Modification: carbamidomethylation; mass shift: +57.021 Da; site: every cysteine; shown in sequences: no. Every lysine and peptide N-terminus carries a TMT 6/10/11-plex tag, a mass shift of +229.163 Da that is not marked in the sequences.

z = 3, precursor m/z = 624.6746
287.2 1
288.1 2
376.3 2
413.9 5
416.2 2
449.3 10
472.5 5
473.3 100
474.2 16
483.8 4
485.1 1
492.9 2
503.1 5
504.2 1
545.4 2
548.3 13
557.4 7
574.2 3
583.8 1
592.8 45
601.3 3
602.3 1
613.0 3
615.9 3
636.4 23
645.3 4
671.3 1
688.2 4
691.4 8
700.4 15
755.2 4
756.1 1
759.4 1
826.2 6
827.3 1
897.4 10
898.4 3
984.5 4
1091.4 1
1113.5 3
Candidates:
1) EADPLAASEASQPK (confidence 0.99)
Mods: only the fixed ones; Elemental formula: C75[13C]8H136N18[15N]2O28; Calculated monoisotopic mass: 1871.0042 Da; Matched intensity: 88%; Precursor neutral mass: 1871.002 Da
Peak annotations: 376.3 -> y1 | 473.3 -> y2 | 601.3 -> y3 | 688.2 -> y4 | 615.9 -> y10^2 | 545.4 -> b3 | 755.2 -> b5 | 826.2 -> b6 | 897.4 -> b7 | 449.3 -> b7^2 | 984.5 -> b8 | 1113.5 -> b9 | 557.4 -> b9^2 | 592.8 -> b10^2 | 636.4 -> b11^2 | 700.4 -> b12^2 | 483.8 -> b8-H2O^2 | 548.3 -> b9-H2O^2 | 691.4 -> b12-H2O^2 | 474.2 -> y2 isotope | 602.3 -> y3 isotope | 756.1 -> b5 isotope | 827.3 -> b6 isotope | 898.4 -> b7 isotope

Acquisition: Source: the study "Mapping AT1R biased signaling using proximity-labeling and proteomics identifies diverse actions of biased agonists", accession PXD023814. Taxonomy: Homo sapiens. Sample details: material: cells (streptavidin-enriched proximity-labeled proteins); genotype: doxycycline-inducible AT1R-APEX overexpression; extract: biotin-streptavidin enrichment; method: TMT multiplexed labeling, Orbitrap. Proteins were cut into peptides with trypsin. Fragmentation by CID. Low-resolution MS/MS; allow 0.5 m/z on fragment masses.